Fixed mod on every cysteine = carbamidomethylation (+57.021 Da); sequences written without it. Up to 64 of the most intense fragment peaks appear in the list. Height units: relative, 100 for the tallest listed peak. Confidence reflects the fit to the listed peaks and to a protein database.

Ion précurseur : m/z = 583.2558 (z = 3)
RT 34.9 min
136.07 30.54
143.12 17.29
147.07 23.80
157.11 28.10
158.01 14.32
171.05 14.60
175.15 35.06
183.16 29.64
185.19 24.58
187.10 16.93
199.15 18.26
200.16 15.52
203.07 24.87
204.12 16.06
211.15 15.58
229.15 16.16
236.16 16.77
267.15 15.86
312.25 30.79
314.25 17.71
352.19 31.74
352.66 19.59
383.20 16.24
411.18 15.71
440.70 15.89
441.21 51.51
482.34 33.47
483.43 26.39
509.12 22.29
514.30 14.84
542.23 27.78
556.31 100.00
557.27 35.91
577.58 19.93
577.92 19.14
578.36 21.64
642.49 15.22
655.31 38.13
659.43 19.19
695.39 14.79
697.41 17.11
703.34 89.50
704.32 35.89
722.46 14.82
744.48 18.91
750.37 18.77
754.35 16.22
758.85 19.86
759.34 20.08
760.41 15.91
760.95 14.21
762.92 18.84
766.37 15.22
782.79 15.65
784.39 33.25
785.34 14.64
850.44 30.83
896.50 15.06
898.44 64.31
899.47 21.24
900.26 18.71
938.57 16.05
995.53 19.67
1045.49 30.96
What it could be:
1. SGEHMIENFFDEHR [99%]
PTMs: none
Error: +2.0 ppm
Source protein: Tetratricopeptide TPR_2 repeat protein (Nmar_0681, A9A488)
Taxon: Nitrosopumilus maritimus
Measured neutral mass: 1746.746 Da
Matched peaks:
- 175.15: y1
- 312.25: y2
- 352.19: y5++
- 383.20: a4
- 411.18: b4
- 441.21: y3
- 514.30: b9-H2O++ or a5
- 542.23: b5
- 556.31: y4
- 557.27: y4 iso1
- 577.58: precursor-H2O+++
- 655.31: b6
- 703.34: y5
- 704.32: y5 iso1
- 766.37: b7-H2O
- 784.39: b7
- 785.34: b7 iso1
- 850.44: y6
- 898.44: b8
- 899.47: b8 iso1
- 1045.49: b9

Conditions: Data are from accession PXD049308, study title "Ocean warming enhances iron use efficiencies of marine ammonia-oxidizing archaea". Sample: Nitrosopumilus maritimus SCM1. The sample: strain: SCM1; material: whole cells; medium: trace metal clean medium with 1 mM ammonia. Protease: trypsin. MS used: Orbitrap Fusion. Low-resolution MS/MS; allow 0.5 m/z on fragment masses.